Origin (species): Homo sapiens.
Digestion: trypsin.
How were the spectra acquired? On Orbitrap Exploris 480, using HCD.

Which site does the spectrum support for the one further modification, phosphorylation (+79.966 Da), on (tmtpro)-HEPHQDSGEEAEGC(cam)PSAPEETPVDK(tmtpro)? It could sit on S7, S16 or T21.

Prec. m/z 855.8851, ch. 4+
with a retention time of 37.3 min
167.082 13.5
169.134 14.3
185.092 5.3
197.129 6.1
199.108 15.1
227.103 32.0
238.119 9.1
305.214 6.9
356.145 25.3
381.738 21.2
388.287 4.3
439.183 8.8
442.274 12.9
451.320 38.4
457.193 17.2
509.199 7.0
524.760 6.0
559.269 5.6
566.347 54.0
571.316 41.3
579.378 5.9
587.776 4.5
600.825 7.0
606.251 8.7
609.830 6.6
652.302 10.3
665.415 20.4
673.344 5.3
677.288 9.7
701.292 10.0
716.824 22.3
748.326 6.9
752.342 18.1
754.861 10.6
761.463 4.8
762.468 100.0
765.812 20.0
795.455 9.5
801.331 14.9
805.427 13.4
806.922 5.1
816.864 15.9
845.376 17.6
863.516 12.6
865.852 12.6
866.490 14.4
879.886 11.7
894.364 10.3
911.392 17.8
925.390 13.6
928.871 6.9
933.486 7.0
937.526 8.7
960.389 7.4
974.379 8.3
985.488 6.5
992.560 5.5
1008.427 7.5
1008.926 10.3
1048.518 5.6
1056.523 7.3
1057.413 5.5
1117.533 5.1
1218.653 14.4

The modification is on S7: (tmtpro)-HEPHQDS(ph)GEEAEGC(cam)PSAPEETPVDK(tmtpro). The observation of b10²⁺ at 765.812, b11²⁺ at 801.331 and b12²⁺ at 865.852 is consistent with S7 and inconsistent with S16. What is seen for b10²⁺ at 765.812, b11²⁺ at 801.331 and y8 at 1218.653 fits S7 and does not fit T21.

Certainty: 99%
Interpreted peaks: 167.082 -> internal PS-H2O; 169.134 -> internal PV-CO; 185.092 -> internal PS; 197.129 -> internal PV; 199.108 -> internal TP; 227.103 -> internal EP; 305.214 -> whole tag; 356.145 -> internal PEE; 381.738 -> y4²⁺; 442.274 -> b1; 451.320 -> y1; 457.193 -> internal PEET; 524.760 -> b6²⁺; 559.269 -> b7-H3PO4²⁺; 566.347 -> y2; 571.316 -> b2; 587.776 -> b8-H3PO4²⁺; 600.825 -> y8-H2O²⁺; 609.830 -> y8²⁺; 652.302 -> b9-H3PO4²⁺; 665.415 -> y3; 701.292 -> b9²⁺; 716.824 -> b10-H3PO4²⁺; 752.342 -> b11-H3PO4²⁺; 762.468 -> y4; 765.812 -> b10²⁺; 801.331 -> b11²⁺; 805.427 -> b4; 816.864 -> b12-H3PO4²⁺; 845.376 -> b13-H3PO4²⁺; 863.516 -> y5; 865.852 -> b12²⁺; 894.364 -> b13²⁺; 925.390 -> b14-H3PO4²⁺; 933.486 -> b5; 974.379 -> b14²⁺; 992.560 -> y6; 1048.518 -> b6; 1057.413 -> b16-H2O²⁺; 1117.533 -> b7-H3PO4; 1218.653 -> y8